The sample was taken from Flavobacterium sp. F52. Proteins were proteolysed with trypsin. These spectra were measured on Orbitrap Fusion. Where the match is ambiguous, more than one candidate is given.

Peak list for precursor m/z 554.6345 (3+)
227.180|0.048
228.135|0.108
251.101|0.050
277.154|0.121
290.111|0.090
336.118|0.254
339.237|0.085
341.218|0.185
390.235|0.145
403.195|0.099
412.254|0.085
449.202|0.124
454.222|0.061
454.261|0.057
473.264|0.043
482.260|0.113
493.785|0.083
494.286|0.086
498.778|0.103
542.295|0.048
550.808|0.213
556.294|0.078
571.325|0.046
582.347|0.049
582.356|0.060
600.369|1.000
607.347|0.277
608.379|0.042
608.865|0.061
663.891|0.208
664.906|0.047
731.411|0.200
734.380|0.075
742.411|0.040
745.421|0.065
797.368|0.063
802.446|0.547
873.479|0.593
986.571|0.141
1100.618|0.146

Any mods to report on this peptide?
No, nothing to report.

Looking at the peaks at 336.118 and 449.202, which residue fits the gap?
The separation is 113.084, consistent with leucine or isoleucine (L/I) at residue mass 113.084.

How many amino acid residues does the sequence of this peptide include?
The peptide is 15 residues long.

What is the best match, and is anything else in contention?
GDYLINLAAMPIKDK
Match confidence: near certain
Not ruled out: n/a

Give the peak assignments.
228.135 internal IN, 277.154 internal YL, 336.118 b3, 339.237 internal PIK, 341.218 internal LIN, 390.235 y3, 412.254 internal INLA, 449.202 b4, 454.261 internal PIKD, 493.785 y9²⁺, 494.286 y9²⁺ iso1, 542.295 y10-NH3²⁺, 550.808 y10²⁺, 582.356 y5-H2O, 600.369 y5, 607.347 y11²⁺, 663.891 y12²⁺, 731.411 y6, 745.421 y13²⁺, 802.446 y7, 873.479 y8, 986.571 y9, 1100.618 y10

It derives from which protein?
Pyruvate kinase (NU08_0745, A0A444W269, Flavobacterium anhuiense), residues 451 to 465 (shared; other genes: 1).

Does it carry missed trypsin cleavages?
Uncut after K13; total 1.

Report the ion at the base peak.
m/z 600.369, ion y5, the last 5 residues (PIKDK), charge 1+.